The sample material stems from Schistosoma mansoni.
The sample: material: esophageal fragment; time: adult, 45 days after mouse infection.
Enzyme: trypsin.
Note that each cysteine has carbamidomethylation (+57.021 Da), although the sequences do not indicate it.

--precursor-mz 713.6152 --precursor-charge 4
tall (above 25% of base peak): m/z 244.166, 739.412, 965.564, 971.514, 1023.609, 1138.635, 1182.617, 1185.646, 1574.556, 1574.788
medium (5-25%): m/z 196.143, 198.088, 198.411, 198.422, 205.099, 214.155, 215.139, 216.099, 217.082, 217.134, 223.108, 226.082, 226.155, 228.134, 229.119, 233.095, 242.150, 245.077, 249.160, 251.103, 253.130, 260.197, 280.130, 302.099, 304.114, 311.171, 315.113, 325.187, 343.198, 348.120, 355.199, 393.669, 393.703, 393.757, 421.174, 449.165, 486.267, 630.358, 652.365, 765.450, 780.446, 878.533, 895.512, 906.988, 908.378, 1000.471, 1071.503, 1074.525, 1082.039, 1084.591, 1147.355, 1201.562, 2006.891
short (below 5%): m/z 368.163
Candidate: LGGTMTDSYLDEGFLLDKRPGVNQPK - 0.90
Elemental formula: C125H199N33O41S | Precursor error: +3.3 ppm | Protein match: T-complex protein 1 subunit beta (G4VQK1) | Species: Schistosoma mansoni | Measured neutral mass: 2850.432 Da | Order taken from the database: L1-G3, T4-L10, D11-L16, P20-V22, N23-Q24, P25-K26
Marked peaks: y2 at 244.166, y4 at 486.267, y7 at 739.412, y8 at 895.512, y9 at 1023.609, y10 at 1138.635, y16++ at 906.988, b3 at 228.134, y2-H2O at 226.155, y3-NH3 at 355.199, b4-H2O at 311.171, b9-H2O at 908.378, int GGT-H2O at 198.088, int GGT at 216.099, int DEG at 302.099, int TDS at 304.114, int MTD at 348.120, int DEGF at 449.165